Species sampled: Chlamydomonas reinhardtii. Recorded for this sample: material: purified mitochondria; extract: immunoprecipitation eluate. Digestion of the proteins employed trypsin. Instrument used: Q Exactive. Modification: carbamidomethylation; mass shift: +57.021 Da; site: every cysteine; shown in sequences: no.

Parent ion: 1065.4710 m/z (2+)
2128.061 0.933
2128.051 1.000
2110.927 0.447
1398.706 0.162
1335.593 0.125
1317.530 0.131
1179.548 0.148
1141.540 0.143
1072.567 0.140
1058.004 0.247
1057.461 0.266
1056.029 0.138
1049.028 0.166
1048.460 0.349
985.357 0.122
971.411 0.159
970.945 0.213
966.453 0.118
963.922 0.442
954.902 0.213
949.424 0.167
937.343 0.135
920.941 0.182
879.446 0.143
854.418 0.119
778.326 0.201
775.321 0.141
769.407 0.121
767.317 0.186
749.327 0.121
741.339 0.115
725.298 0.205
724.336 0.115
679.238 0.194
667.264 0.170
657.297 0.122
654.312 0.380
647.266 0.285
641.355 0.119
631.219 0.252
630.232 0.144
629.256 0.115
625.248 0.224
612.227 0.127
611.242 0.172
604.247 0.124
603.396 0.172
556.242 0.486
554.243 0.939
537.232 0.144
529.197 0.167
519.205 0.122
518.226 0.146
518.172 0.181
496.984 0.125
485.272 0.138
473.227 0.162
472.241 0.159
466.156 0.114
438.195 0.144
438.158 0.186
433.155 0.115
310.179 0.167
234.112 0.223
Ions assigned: none
Match: not identified
Measured neutral mass: 2128.927 Da